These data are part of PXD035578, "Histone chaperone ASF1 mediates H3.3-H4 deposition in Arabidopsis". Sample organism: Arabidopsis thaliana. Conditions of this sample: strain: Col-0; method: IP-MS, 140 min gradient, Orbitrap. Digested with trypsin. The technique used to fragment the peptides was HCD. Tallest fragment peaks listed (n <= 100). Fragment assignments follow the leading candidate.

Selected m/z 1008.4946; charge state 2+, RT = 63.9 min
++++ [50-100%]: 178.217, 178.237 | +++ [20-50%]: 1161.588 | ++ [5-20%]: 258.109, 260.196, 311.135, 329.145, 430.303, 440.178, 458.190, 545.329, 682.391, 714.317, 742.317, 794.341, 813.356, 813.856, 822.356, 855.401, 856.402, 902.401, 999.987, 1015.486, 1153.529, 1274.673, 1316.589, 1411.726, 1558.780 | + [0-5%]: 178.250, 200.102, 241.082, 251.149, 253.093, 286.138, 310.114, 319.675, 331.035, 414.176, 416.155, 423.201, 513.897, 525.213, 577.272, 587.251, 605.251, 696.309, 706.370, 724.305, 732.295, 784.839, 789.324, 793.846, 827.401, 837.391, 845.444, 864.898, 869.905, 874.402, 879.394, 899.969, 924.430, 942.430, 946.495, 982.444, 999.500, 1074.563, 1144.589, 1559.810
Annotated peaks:
y_10: 1161.588
y_11: 1274.673
b_6: 742.317
y_12: 1411.726
b_14++: 822.356
b_3-H2O: 311.135
y_4: 430.303
y_6: 682.391
b_14-NH3++: 813.856
y_5: 545.329
b_7 iso1: 856.402
b_3: 329.145
b_7: 855.401
b_10-H2O: 1153.529
y_2: 260.196
internal-QE: 258.109
b_4: 458.190
a_6: 714.317
b_14-H2O++: 813.356
b_11-H2O: 1316.589
y_13: 1558.780
b_13++ iso1: 794.341
prec-NH3++: 999.987
b_4-H2O: 440.178
b_6-H2O: 724.305
y_7: 845.444
b_8: 942.430
y_8: 946.495
internal-HDG: 310.114
internal-DGL: 286.138
b_10-H2O++: 577.272
b_13-H2O++: 784.839
b_13++: 793.846
internal-EFH: 414.176
a_7: 827.401
b_8-H2O: 924.430
prec-H2O++: 999.500
y_9: 1074.563
b_15-H2O++: 869.905
internal-AQ: 200.102
b_5: 605.251
y_12++: 706.370
internal-HDGL: 423.201
b_5-H2O: 587.251
internal-HD: 253.093
internal-HL: 251.149
b_7-H2O: 837.391
internal-YHD: 416.155
Leading candidate: EAQEFHLSQTYHDGLLK
Estimated confidence: confident, 98%
Modifications: none
Chemical formula: C90H134N24O29
Error: -0.1 ppm
Bond coverage: 13 of 16
Measured neutral mass: 2014.975 Da